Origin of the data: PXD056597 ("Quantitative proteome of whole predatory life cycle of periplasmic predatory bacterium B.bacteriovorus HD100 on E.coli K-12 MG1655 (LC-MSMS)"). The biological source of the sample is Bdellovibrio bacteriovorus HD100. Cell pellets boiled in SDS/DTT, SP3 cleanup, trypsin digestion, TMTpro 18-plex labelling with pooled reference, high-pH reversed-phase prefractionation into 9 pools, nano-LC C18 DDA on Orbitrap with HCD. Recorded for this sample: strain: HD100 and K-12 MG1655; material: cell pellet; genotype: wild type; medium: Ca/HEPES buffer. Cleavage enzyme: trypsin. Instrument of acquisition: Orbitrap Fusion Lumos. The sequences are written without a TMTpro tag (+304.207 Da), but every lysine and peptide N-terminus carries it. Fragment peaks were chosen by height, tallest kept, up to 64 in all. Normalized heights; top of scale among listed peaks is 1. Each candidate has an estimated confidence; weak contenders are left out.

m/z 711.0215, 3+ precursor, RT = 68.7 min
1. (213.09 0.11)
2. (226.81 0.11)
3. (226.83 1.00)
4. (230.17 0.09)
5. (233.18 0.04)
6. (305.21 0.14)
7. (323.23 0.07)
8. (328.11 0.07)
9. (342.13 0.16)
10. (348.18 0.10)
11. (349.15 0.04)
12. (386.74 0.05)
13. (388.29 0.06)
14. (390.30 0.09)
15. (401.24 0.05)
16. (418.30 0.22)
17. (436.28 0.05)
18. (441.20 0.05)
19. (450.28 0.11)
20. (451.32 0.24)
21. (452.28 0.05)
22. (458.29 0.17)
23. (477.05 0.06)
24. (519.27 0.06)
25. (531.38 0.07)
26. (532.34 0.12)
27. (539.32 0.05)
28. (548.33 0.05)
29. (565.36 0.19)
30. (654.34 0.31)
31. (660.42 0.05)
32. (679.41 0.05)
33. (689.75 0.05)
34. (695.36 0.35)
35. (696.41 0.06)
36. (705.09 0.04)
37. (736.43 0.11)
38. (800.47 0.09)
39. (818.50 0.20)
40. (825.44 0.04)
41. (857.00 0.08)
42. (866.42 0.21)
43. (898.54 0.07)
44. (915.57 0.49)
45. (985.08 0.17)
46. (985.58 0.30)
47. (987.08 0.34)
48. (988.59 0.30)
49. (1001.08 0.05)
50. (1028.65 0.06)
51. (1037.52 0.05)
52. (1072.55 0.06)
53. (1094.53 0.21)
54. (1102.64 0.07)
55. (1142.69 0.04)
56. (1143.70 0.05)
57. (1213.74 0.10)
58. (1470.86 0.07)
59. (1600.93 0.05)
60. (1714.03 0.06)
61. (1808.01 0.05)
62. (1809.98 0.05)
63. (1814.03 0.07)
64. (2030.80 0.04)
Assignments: 451.32 is y1 +K, 565.36 is y2 +N, 696.41 is y3 +M, 825.44 is y4 +E, 1037.52 is y6 +PD, 519.27 is y6++, 452.28 is b1 +F, 539.32 is b2 +S, 654.34 is b3 +D, 866.42 is b5 +PD, 1094.53 is b7 +LD, 548.33 is y2-NH3, 305.21 is intact tag
First choice: FSDPDLDPDEMNK, probability 0.99
Theoretical neutral mass: 2130.0436 Da
Mass error: -0.5 ppm
Matched intensity: 21%
Cleavages seen: 9 of 12
From protein: Energy-dependent translational throttle protein EttA (ettA, Q6MNC7)
Measured neutral mass: 2130.043 Da
Order taken from the database: P4-D5, L6-D7, P8-D9
Likely also present: ILEGTVANLPPKGGR, 3+, precursor 710.77. Ions: 531.38 is b2, 660.42 is b3, 915.57 is y6, 1028.65 is y7, 1102.64 is b8, 1142.69 is y8, 1213.74 is y9, 1470.86 is y12